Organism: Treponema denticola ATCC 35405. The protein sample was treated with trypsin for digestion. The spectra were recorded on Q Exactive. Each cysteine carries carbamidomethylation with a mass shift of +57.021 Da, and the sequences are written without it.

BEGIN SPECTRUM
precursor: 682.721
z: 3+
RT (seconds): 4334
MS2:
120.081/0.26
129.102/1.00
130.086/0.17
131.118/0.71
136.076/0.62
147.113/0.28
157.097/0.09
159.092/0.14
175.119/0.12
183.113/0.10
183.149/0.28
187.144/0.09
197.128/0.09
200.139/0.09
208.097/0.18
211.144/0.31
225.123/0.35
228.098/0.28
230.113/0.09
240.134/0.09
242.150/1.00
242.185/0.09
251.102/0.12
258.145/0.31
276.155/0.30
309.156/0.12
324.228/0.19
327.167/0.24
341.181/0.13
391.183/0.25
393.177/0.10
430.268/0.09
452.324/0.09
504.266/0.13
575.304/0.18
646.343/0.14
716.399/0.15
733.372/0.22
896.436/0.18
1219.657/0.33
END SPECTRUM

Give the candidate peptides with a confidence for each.
LQVGSTIKPLIYSAAIDEK 99%

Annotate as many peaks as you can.
y1-H2O: 129.102
b2: 242.150
imm. Y: 136.076
b2-NH3: 225.123
y11: 1219.657
internal-PL: 211.144
y2-H2O: 258.145
y2: 276.155
internal-PL-CO: 183.149
y1: 147.113
y3: 391.183
y7: 733.372
internal-PLI: 324.228
y8: 896.436
y5: 575.304
y1-NH3: 130.086
y6: 646.343
y4: 504.266
internal-YS: 251.102
internal-YSAA: 393.177
internal-IK: 242.185
internal-STIK: 430.268
internal-IKPL: 452.324
internal-VG: 157.097
internal-SAA: 230.113

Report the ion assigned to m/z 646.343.
m/z: 646.343 | Ion: y6 | Description: the last 6 residues (AAIDEK), charge 1+

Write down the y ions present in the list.
y1, y2, y3, y4, y5, y6, y7, y8 and y11.

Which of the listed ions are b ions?
b2.